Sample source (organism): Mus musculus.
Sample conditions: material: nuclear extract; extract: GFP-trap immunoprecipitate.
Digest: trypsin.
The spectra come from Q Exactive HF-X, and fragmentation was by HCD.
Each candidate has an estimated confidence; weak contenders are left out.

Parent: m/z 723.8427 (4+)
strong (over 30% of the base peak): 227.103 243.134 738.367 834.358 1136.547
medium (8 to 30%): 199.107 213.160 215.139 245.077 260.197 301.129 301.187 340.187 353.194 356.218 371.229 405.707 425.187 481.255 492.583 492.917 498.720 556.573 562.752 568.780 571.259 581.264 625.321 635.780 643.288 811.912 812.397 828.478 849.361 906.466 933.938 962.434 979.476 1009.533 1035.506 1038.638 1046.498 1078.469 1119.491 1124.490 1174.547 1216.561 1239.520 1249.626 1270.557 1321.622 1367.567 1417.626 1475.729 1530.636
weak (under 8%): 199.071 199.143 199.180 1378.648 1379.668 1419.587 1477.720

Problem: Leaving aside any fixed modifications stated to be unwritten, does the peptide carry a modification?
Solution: No modifications to list.

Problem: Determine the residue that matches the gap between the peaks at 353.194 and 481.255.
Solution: Observed 128.061, residue mass 128.059, matched to glutamine (Q).

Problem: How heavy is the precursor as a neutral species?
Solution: 2891.342 Da; that is (m/z − 1.00728) times 4.

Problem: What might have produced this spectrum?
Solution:
1. KSHQLTDSEDEFPEITEEMEKEIK | confident

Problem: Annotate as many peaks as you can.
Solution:
738.367  y12^2
243.134  int. EI
1136.547  y9
227.103  int. PE
635.780  b11^2
215.139  int. LT
571.259  b10^2
811.912  y13^2
1270.557  b11
562.752  b10-17^2
260.197  y2
1475.729  y12
245.077  int. ED
1035.506  y8
906.466  y7
933.938  y15^2
1417.626  b12
1249.626  y10
568.780  y9^2
199.107  b2-17
340.187  int. PEI
405.707  b7^2
492.917  y12^3+i
625.321  y10^2
481.255  b4
1124.490  b10-17
492.583  y12^3
353.194  b3
371.229  y3-18

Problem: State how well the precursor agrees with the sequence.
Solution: Theoretical m/z 723.8418; mass error +1.2 ppm.

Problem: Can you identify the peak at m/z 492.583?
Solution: m/z 492.583 = y12^3; the last 12 residues (PEITEEMEKEIK), charge 3+.